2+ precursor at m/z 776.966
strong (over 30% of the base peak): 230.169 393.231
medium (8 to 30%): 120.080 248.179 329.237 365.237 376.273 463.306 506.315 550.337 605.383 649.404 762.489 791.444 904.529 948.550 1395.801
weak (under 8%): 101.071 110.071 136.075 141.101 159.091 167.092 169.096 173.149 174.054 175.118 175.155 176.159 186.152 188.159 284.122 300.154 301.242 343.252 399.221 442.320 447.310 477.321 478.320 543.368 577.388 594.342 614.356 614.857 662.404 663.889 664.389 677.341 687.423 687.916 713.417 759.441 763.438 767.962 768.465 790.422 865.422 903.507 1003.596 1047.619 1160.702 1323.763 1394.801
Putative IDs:
1) [TMT6plex]-YLVGELVSSK[TMT6plex] | very high, 99%
Molecular formula: C66[13C]8H123N13[15N]2O20
Calculated mass: 1551.9278 Da
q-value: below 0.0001
Organism: Mus musculus
Measured neutral mass: 1551.917 Da
Order not fixed by the main ion series: none
Annotated peaks:
immonium Y: 136.08
whole tag: 230.17
internal GEL: 300.15
a(1): 365.24
y(1): 376.27
b(1): 393.23
internal LVGE: 399.22
y(2): 463.31
a(2): 478.32
b(2): 506.32
y(3): 550.34
a(3): 577.39
b(3): 605.38
y(4): 649.40
b(4): 662.40
y(5): 762.49
precursor-H2O++: 767.96
precursor-H2O++ iso1: 768.47
b(5): 791.44
b(6): 904.53
y(7): 948.55
b(7): 1003.60
y(8): 1047.62
y(9): 1160.70

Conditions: Sample origin: Mus musculus. Conditions of this sample: material: CD4+ T cell blasts; extract: streptavidin affinity purification; mixed: p110δ-AviTag vs control pull-down, unstimulated vs TCR-stimulated. Protease: trypsin. MS2 spectra: HCD, acquired on Q Exactive Plus.